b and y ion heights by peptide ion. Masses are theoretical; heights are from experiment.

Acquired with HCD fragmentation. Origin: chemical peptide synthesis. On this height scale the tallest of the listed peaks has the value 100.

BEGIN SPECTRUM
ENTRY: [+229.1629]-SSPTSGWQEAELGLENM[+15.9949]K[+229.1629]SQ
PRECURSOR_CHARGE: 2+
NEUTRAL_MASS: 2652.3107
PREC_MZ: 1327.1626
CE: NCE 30
#ProductMz	Abund %	Annotation
317.2022	18	b1
404.2343	59	b2
591.3663	31	y3
602.3347	32	b4
689.3668	41	b5
738.4017	17	y4
746.3882	35	b6
852.4446	34	y5
932.4675	42	b7
981.4872	20	y6
1060.5261	43	b8
1094.5713	15	y7
1125.5491	27	y18^2
1151.5928	100	y8
1189.5687	84	b9
1210.6121	68	b18^2
1254.1281	73	b19^2
1260.6058	54	b10
1264.6769	55	y9
1389.6484	66	b11
1393.7195	35	y10
1464.7566	27	y11
1502.7324	52	b12
1559.7539	16	b13
1593.7992	17	y12
1672.8380	16	b14
1721.8578	17	y13
1801.8806	13	b15
END SPECTRUM

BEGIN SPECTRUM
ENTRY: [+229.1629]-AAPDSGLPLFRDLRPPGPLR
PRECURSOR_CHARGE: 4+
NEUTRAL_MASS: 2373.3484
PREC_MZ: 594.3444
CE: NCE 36
#ProductMz	Abund %	Annotation
175.1190	12	y1
301.2073	6	b1
318.6950	6	y6^2
372.2444	12	b2
396.7456	1	y7^2
442.2773	2	y4
453.2876	100	y8^2
510.8011	1	y9^2
511.9719	4	y13^3
539.3300	5	y5
580.3316	10	b14^3
584.3242	19	b4
597.6844	18	y16^3
636.3828	25	y6
664.0406	3	b17^3
668.3777	6	y18^3
671.3562	2	b5
677.8876	2	b11^2
692.0567	3	y19^3
696.3915	2	b18^3
728.3776	24	b6
734.0862	5	b19^3
735.4011	66	b12^2
767.4543	4	y13^2
791.9432	2	b13^2
841.4617	9	b7
896.0230	1	y16^2
1002.0629	1	y18^2
END SPECTRUM

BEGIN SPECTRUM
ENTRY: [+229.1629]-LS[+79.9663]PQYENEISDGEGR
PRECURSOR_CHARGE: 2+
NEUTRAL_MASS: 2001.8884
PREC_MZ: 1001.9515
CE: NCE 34
#ProductMz	Abund %	Annotation
175.1190	10	y1
232.1404	20	y2
343.2543	18	b1
361.1830	3	y3
418.2045	100	y4
510.2526	7	b2
533.2314	11	y5
620.2634	4	y6
733.3475	6	y7
735.3640	3	b4
898.4273	2	b5
976.4330	4	y9
1105.4756	3	y10
1268.5389	4	y11
1493.6503	20	y13
END SPECTRUM

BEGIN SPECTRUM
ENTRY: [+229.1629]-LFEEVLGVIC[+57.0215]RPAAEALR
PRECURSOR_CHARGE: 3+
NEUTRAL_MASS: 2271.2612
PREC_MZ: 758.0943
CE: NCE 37
#ProductMz	Abund %	Annotation
175.1190	100	y1
288.2030	4	y2
343.2543	53	b1
359.2401	48	y3
364.2085	6	y7^2
442.2591	4	y8^2
488.2827	4	y4
490.3227	21	b2
522.2744	4	y9^2
559.3198	10	y5
578.8164	5	y10^2
619.3653	27	b3
628.3506	3	y11^2
630.3569	6	y6
656.8613	10	y12^2
713.4034	12	y13^2
727.4097	96	y7
748.4079	74	b4
762.9376	31	y14^2
773.4366	29	b11^2
827.4589	31	y15^2
847.4763	63	b5
857.4816	5	b13^2
883.5108	3	y8
891.9802	20	y16^2
893.0002	20	b14^2
957.5215	62	b15^2
960.5604	22	b6
965.5144	79	y17^2
993.0400	50	b16^2
1017.5818	57	b7
1043.5415	2	y9
1049.5820	39	b17^2
1116.6503	23	b8
1156.6255	3	y10
1229.7343	7	b9
1312.7155	1	y12
1389.7649	2	b10
1914.0356	1	b15
END SPECTRUM

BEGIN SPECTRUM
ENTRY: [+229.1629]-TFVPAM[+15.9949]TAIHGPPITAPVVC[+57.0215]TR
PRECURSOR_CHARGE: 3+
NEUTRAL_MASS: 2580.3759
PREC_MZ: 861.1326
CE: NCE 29
#ProductMz	Abund %	Annotation
175.1190	12	y1
331.2179	9	b1
478.2863	10	b2
577.3547	56	b3
605.8343	44	y11^2
657.8575	20	b10^2
686.3682	31	b11^2
731.3868	22	y6
745.4446	15	b5
802.4240	12	y7
839.9631	6	b14^2
845.4589	12	y16^2
892.4800	6	b6
903.4717	25	y8
993.5276	8	b7
1003.0215	8	y19^2
1016.5557	6	y9
1064.5648	25	b8
1113.6085	62	y10
1177.6488	32	b9
1210.6613	81	y11
1267.6827	100	y12
1371.7292	6	b11
1404.7416	31	y13
1565.8347	19	b13
END SPECTRUM

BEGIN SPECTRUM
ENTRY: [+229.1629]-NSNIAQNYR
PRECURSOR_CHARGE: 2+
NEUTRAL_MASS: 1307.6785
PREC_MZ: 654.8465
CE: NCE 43
#ProductMz	Abund %	Annotation
175.1190	54	y1
338.1823	57	y2
344.2131	31	b1
431.2452	19	b2
452.2252	7	y3
545.2881	100	b3
580.2838	8	y4
651.3209	17	y5
658.3721	54	b4
729.4092	48	b5
764.4050	8	y6
857.4678	13	b6
878.4479	9	y7
965.4799	15	y8
971.5108	9	b7
1134.5741	8	b8
END SPECTRUM

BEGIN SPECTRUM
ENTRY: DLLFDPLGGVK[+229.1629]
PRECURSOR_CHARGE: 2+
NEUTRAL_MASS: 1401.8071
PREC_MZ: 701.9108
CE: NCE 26
#ProductMz	Abund %	Annotation
229.1183	37	b2
342.2024	54	b3
376.2757	20	y1
400.2656	55	y6^2
457.7791	13	y7^2
475.3441	3	y2
489.2708	5	b4
531.3133	11	y8^2
532.3656	11	y3
587.8553	12	y9^2
589.3871	32	y4
604.2977	16	b5
702.4711	62	y5
799.5239	100	y6
871.4560	3	b8
914.5508	46	y7
1027.5459	3	b10
1061.6193	25	y8
END SPECTRUM

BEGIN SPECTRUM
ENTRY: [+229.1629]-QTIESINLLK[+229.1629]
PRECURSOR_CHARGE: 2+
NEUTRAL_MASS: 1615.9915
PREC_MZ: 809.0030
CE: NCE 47
#ProductMz	Abund %	Annotation
358.2288	100	b1
376.2757	53	y1
459.2765	69	b2
489.3598	21	y2
572.3605	24	b3
602.4438	7	y3
701.4031	37	b4
716.4868	7	y4
788.4351	27	b5
829.5709	1	y5
901.5192	4	b6
916.6029	1	y6
1015.5621	7	b7
END SPECTRUM

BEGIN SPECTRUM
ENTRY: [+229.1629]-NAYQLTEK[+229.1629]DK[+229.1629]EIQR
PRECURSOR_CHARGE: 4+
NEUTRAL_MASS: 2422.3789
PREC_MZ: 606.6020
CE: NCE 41
#ProductMz	Abund %	Annotation
175.1190	86	y1
303.1775	12	y2
344.2131	53	b1
415.2502	100	b2
416.2616	41	y3
451.7847	55	y5^2
458.9538	9	y7^3
501.9680	2	y8^3
509.2982	8	y6^2
535.6506	4	y9^3
545.3042	9	y4
573.3453	6	y10^3
578.3136	70	b3
616.0314	3	y11^3
627.0346	3	b10^3
670.0488	18	b11^3
670.3859	21	y12^3
687.9271	7	y7^2
694.0649	7	y13^3
703.9058	4	b8^2
706.3721	49	b4
707.7435	5	b12^3
750.4297	26	b13^3
752.4484	8	y8^2
761.4193	20	b9^2
802.9722	17	y9^2
819.4562	13	b5
859.5143	13	y10^2
902.5621	14	y5
920.5039	6	b6
923.5436	7	y11^2
1004.5695	1	b11^2
1005.0752	5	y12^2
1017.5891	4	y6
1040.5938	5	y13^2
1049.5465	7	b7
1406.8044	1	b8
END SPECTRUM

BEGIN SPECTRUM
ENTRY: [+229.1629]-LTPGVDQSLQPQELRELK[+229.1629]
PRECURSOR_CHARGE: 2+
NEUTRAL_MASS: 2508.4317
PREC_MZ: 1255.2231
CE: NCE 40
#ProductMz	Abund %	Annotation
343.2543	100	b1
376.2757	34	y1
444.3019	65	b2
489.3598	13	y2
598.3762	17	b4
618.4024	10	y3
697.4446	6	b5
812.4716	22	b6
849.4910	9	y12^2
887.5876	28	y5
940.5301	4	b7
946.5256	5	b15^2
1027.5621	8	b8
1033.5758	7	y16^2
1140.6462	5	b9
1241.7415	48	y8
1268.7048	8	b10
1369.8000	5	y9
1482.8842	5	y10
1569.9161	5	y11
1697.9747	11	y12
END SPECTRUM

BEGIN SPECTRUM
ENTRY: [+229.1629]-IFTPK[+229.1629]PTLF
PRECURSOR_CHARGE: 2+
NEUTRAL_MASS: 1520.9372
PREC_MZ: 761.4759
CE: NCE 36
#ProductMz	Abund %	Annotation
279.1703	4	y2
343.2543	81	b1
380.2180	1	y3
477.2708	15	y4
490.3227	55	b2
523.3442	71	b5^2
571.8705	4	b6^2
591.3704	67	b3
622.3943	44	b7^2
678.9364	30	b8^2
834.5287	11	y5
931.5814	100	y6
1032.6292	29	y7
1045.6810	9	b5
1179.6975	35	y8
END SPECTRUM

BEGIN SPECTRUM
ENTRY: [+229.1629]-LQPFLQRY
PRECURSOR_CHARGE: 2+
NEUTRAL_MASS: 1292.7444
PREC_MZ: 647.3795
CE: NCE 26
#ProductMz	Abund %	Annotation
182.0812	29	y1
338.1823	11	y2
343.2543	55	b1
471.3128	100	b2
556.8425	63	b7^2
715.4340	39	b4
823.4461	97	y6
828.5181	42	b5
951.5047	74	y7
956.5767	37	b6
END SPECTRUM

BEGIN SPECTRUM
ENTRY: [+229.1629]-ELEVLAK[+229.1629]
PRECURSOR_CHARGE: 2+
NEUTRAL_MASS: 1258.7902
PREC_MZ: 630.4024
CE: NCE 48
#ProductMz	Abund %	Annotation
359.2128	100	b1
376.2757	41	y1
447.3128	30	y2
472.2969	37	b2
560.3969	19	y3
601.3395	96	b3
659.4653	6	y4
700.4079	29	b4
788.5079	3	y5
813.4919	9	b5
884.5291	1	b6
901.5920	2	y6
END SPECTRUM